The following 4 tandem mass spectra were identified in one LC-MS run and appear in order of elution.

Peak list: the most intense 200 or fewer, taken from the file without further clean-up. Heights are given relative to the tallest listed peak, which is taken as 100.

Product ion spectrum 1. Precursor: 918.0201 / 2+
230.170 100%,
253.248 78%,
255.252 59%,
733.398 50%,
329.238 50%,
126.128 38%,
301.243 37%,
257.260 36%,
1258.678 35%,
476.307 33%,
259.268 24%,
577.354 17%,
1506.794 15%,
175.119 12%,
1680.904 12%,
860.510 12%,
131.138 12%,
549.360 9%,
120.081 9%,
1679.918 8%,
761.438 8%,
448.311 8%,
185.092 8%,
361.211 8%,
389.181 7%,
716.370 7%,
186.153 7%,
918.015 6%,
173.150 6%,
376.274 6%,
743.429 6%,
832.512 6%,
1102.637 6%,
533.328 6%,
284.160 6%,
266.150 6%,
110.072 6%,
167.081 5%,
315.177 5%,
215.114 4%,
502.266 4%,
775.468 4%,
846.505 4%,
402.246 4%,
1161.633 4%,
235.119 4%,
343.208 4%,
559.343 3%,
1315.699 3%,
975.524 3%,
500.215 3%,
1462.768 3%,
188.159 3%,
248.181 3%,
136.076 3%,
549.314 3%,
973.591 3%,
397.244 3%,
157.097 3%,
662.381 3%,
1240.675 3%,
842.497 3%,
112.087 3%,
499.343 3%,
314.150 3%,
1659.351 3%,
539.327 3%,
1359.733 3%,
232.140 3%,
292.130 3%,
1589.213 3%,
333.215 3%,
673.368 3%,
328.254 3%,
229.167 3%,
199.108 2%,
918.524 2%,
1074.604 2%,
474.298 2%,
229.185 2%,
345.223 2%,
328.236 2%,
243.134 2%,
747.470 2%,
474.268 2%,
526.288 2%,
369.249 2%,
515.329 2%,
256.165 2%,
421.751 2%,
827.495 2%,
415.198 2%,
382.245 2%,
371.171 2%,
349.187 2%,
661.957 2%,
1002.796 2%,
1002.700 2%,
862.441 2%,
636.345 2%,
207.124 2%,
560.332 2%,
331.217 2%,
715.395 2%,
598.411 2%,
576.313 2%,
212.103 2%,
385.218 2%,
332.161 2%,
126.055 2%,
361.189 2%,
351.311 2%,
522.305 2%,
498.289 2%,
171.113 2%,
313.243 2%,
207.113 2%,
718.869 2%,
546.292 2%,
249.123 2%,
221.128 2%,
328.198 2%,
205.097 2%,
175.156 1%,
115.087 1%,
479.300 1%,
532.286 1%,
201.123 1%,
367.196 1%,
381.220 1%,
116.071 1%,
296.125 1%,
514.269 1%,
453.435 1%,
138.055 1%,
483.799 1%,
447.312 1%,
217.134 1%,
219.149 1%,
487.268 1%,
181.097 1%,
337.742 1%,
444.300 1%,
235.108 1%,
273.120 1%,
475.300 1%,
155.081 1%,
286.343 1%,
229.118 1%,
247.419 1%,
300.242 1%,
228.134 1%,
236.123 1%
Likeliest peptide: [TMT6plex]-VFTPSVIEPSFGIGR - 0.99
Formula: C83[13C]4H136N19[15N]O23; Observed mass: 1834.026 Da
Interpreted peaks:
- imm. R-NH3, 112.087
- imm. F, 120.081
- reporter, 126.128
- reporter, 131.138
- internal PS-CO, 157.097
- internal PS-H2O, 167.081
- internal GI, 171.113
- y1, 175.119
- internal TP-H2O, 181.097
- internal PS, 185.092
- internal TP, 199.108
- internal FG, 205.097
- internal SF-CO, 207.113
- y2-NH3, 215.114
- internal FT-CO, 221.128
- internal GIG, 228.134
- tag ion, 230.170
- y2, 232.140
- internal SF, 235.108
- internal IE, 243.134
- internal FT, 249.123
- internal PSV-H2O, 266.150
- internal PSV, 284.160
- internal SFG, 292.130
- a1, 301.243
- internal PSF-H2O, 314.150
- y3-NH3, 328.198
- b1, 329.238
- internal PSF, 332.161
- y3, 345.223
- y4-NH3, 385.218
- internal PSFG, 389.181
- internal PSVI, 397.244
- y4, 402.246
- a2, 448.311
- b2, 476.307
- internal PSFGI, 502.266
- internal PSVIE, 526.288
- y5-NH3, 532.286
- y5, 549.314
- a3, 549.360
- b3-H2O, 559.343
- b3, 577.354
- y6, 636.345
- y7-H2O, 715.395
- y7-NH3, 716.370
- y7, 733.398
- b5-H2O, 743.429
- b5, 761.438
- a6, 832.512
- b6-H2O, 842.497
- b6, 860.510
- y8, 862.441
- parent^2+, 918.015
- parent^2+ M+1, 918.524
- b7, 973.591
- y9, 975.524
- b8, 1102.637
- y11, 1161.633
- y12-H2O, 1240.675
- y12, 1258.678
- y13, 1359.733
- y14, 1506.794

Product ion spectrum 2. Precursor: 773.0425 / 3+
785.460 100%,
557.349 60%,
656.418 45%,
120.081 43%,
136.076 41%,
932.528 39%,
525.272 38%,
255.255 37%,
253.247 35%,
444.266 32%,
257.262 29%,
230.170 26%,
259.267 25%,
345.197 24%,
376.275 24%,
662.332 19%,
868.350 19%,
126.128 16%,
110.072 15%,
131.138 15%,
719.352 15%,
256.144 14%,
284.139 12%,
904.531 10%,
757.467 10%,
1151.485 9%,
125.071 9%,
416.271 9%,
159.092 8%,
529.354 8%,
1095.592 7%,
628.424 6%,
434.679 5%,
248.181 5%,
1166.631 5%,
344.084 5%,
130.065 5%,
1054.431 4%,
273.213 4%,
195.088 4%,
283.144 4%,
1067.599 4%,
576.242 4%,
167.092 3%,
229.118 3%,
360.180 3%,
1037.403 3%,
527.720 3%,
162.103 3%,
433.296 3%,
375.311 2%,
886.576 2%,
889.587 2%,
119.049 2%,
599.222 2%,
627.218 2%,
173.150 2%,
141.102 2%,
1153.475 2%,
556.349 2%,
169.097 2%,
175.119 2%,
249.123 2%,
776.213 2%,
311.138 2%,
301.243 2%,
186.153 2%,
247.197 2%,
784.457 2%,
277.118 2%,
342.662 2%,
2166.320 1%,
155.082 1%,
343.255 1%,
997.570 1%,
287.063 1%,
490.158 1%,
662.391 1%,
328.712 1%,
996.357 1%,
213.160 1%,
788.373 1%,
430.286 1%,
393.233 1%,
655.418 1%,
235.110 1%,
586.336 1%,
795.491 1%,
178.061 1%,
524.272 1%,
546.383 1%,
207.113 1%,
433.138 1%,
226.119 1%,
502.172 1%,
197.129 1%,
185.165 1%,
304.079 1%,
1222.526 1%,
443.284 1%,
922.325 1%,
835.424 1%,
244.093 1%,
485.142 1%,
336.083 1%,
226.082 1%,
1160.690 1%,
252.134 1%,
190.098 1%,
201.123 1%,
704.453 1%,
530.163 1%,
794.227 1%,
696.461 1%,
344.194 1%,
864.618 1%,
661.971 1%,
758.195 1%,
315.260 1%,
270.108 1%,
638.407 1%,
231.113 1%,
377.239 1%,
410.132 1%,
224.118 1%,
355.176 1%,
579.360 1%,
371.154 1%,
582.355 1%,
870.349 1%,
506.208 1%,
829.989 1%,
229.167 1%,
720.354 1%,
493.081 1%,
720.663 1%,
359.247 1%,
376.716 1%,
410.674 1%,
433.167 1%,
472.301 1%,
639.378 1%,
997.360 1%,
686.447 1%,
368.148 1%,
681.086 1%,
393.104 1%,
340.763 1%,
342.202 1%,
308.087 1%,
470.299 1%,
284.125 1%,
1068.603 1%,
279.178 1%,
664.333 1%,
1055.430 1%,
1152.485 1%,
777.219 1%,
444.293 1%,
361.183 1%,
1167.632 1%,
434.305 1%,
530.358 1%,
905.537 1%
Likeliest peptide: [+229.1629]-DVLVEFYAPWC[+45.9877]GHC[+45.9877]K[+229.1629] - 0.90
Observed mass: 2316.106 Da
Interpreted peaks:
- imm. H, 110.072
- imm. F, 120.081
- reporter, 126.128
- reporter, 131.138
- imm. Y, 136.076
- internal AP-CO, 141.102
- imm. W, 159.092
- internal GH-CO, 167.092
- internal AP, 169.097
- internal VL-CO, 185.165
- internal GH, 195.088
- internal VE-CO, 201.123
- internal YA-CO, 207.113
- internal VL, 213.160
- internal VE, 229.118
- tag ion, 230.170
- internal YA, 235.110
- internal EF-CO, 249.123
- internal PW-CO, 256.144
- internal EF, 277.118
- internal FY-CO, 283.144
- internal PW, 284.139
- internal HC[+45.9877], 287.063
- internal WC[+45.9877]-CO, 308.087
- internal FY, 311.138
- internal WC[+45.9877], 336.083
- internal LVE, 342.202
- internal C[+45.9877]GH, 344.084
- b1, 345.197
- internal APW, 355.176
- y1-NH3, 359.247
- y4^2+, 360.180
- y1, 376.275
- internal WC[+45.9877]G, 393.104
- a2, 416.271
- internal PWC[+45.9877], 433.138
- y5^2+, 434.679
- b2, 444.266
- internal PWC[+45.9877]G, 490.158
- internal C[+45.9877]GHC[+45.9877], 493.081
- y2, 525.272
- y6^2+, 527.720
- a3, 529.354
- internal WC[+45.9877]GH, 530.163
- a3 M+1, 530.358
- b3, 557.349
- y7^2+, 576.242
- internal PWC[+45.9877]GH, 627.218
- a4, 628.424
- b4-H2O, 638.407
- b4, 656.418
- y3, 662.332
- y4, 719.352
- y4 M+1, 720.354
- a5, 757.467
- internal PWC[+45.9877]GHC[+45.9877], 776.213
- internal PWC[+45.9877]GHC[+45.9877] M+1, 777.219
- b5, 785.460
- y5, 868.350
- a6, 904.531
- a6 M+1, 905.537
- b6, 932.528
- y6-NH3, 1037.403
- y6, 1054.431
- y6 M+1, 1055.430
- a7, 1067.599
- a7 M+1, 1068.603
- b7, 1095.592
- y7, 1151.485
- y7 M+1, 1152.485
- b8, 1166.631
- b8 M+1, 1167.632
- y8, 1222.526

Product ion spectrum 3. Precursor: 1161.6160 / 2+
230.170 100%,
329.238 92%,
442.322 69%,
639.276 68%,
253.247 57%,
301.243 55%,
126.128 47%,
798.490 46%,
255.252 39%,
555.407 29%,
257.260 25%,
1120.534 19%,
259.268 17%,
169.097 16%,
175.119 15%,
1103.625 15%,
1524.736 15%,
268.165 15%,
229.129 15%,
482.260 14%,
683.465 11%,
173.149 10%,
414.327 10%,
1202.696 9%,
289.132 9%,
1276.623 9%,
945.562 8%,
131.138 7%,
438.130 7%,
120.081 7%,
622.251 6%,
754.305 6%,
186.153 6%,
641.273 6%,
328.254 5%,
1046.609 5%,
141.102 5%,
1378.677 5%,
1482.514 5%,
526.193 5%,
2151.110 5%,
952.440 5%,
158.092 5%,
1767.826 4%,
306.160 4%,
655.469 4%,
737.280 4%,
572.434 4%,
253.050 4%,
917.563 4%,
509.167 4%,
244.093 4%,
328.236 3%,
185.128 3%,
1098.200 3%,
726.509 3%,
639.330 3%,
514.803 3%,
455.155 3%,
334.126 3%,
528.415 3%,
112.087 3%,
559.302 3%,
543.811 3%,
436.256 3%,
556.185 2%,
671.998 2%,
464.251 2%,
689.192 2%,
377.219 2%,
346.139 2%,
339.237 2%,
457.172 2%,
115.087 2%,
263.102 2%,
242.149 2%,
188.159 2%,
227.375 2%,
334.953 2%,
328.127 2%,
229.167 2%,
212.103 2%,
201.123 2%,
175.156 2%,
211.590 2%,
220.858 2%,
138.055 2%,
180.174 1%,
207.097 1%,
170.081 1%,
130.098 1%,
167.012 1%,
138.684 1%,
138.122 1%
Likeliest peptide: [+229.1629]-VLLQDFTGVPAVVDLAC[+45.9877]MR - 0.90
Observed mass: 2321.217 Da
Interpreted peaks:
- imm. R-NH3, 112.087
- imm. F, 120.081
- reporter, 126.128
- reporter, 131.138
- internal PA-CO, 141.102
- y1-NH3, 158.092
- internal PA, 169.097
- y1, 175.119
- internal LA, 185.128
- tag ion, 230.170
- internal LQ, 242.149
- internal QD, 244.093
- internal DF, 263.102
- internal VPA, 268.165
- y2-NH3, 289.132
- a1, 301.243
- y2, 306.160
- b1, 329.238
- internal LAC[+45.9877], 334.126
- a2, 414.327
- y3-NH3, 438.130
- b2, 442.322
- y3, 455.155
- internal PAVVD, 482.260
- y4-NH3, 509.167
- y4, 526.193
- b3, 555.407
- y5-NH3, 622.251
- y5, 639.276
- a4, 655.469
- b4, 683.465
- y6-NH3, 737.280
- y6, 754.305
- b5, 798.490
- a6, 917.563
- b6, 945.562
- y8, 952.440
- b7, 1046.609
- b8, 1103.625
- y10, 1120.534
- b9, 1202.696
- y12, 1276.623
- y14, 1524.736
- y16, 1767.826

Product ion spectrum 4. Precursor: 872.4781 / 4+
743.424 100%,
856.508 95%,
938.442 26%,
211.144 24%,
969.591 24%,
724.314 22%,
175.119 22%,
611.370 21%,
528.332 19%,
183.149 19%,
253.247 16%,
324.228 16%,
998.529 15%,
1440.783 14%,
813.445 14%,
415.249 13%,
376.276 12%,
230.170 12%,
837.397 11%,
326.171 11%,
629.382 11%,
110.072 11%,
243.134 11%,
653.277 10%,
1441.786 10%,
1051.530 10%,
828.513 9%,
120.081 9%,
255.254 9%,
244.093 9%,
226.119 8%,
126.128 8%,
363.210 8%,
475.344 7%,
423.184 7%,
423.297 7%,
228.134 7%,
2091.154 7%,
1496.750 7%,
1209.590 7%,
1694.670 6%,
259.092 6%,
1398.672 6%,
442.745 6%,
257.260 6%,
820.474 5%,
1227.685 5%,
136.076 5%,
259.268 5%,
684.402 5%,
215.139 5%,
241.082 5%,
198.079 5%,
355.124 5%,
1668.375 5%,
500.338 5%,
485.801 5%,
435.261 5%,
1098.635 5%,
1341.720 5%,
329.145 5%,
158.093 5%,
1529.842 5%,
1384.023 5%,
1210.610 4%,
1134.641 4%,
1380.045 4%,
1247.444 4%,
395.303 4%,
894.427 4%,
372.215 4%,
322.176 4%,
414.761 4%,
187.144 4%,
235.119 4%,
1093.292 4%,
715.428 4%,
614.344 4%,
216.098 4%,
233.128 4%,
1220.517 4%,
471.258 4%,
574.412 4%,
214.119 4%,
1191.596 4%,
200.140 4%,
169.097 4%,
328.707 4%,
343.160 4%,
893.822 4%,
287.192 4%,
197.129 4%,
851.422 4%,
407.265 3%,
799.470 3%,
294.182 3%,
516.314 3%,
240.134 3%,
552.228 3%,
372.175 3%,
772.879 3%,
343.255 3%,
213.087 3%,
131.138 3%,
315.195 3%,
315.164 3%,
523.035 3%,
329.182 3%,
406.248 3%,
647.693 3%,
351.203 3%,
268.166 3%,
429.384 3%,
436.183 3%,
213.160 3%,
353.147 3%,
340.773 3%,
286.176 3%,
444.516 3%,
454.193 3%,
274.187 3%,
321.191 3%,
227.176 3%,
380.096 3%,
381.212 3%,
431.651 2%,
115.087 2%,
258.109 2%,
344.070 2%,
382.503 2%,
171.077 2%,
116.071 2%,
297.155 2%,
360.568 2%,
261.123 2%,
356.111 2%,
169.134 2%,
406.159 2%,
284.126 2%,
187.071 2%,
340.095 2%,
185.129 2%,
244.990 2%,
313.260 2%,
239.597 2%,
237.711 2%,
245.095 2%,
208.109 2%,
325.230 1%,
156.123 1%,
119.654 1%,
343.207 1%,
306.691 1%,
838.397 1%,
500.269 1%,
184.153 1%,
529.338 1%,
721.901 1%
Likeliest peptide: [+229.1629]-GQITNILEENVVQPLLVSTSAITLATEC[+45.9877]VR - 0.90
Observed mass: 3485.883 Da
Interpreted peaks:
- reporter, 126.128
- reporter, 131.138
- y1-NH3, 158.093
- y1, 175.119
- internal PL-CO, 183.149
- internal PL-CO M+1, 184.153
- internal AI, 185.129
- internal IT-CO, 187.144
- internal IT-H2O, 197.129
- internal NI-CO, 200.140
- internal PL, 211.144
- internal LV, 213.160
- internal NV, 214.119
- internal IT, 215.139
- internal TN, 216.098
- internal QP, 226.119
- internal IL, 227.176
- internal NI, 228.134
- tag ion, 230.170
- internal EE-H2O, 241.082
- internal LE, 243.134
- internal EN, 244.093
- internal EN M+1, 245.095
- internal EE, 259.092
- internal AIT-H2O, 268.166
- y2, 274.187
- internal AIT, 286.176
- b1, 287.192
- internal PLL, 324.228
- internal PLL M+1, 325.230
- internal ITN, 329.182
- internal ENV, 343.160
- internal LEE, 372.175
- internal TEC[+45.9877], 380.096
- y3-NH3, 406.159
- b2, 415.249
- y3, 423.184
- internal PLLV, 423.297
- a3, 500.338
- b3, 528.332
- b3 M+1, 529.338
- y4, 552.228
- b4-H2O, 611.370
- b4, 629.382
- y5, 653.277
- a5, 715.428
- y6, 724.314
- b5, 743.424
- a6, 828.513
- y7, 837.397
- y7 M+1, 838.397
- b6, 856.508
- y8, 938.442
- b7, 969.591
- y9, 1051.530
- b8, 1098.635
- y11-H2O, 1191.596
- y11, 1209.590
- b9, 1227.685
- b10, 1341.720
- b11, 1440.783
- b11 M+1, 1441.786
- y14, 1496.750

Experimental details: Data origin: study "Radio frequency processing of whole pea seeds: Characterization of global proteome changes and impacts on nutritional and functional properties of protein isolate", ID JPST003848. organism=Lathyrus oleraceus subsp. oleraceus. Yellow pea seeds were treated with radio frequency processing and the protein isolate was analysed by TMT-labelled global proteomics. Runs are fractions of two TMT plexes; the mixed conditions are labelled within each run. Experimental condition: material: seed protein isolate. The digestion used trypsin. The mass spectrometer was Q Exactive.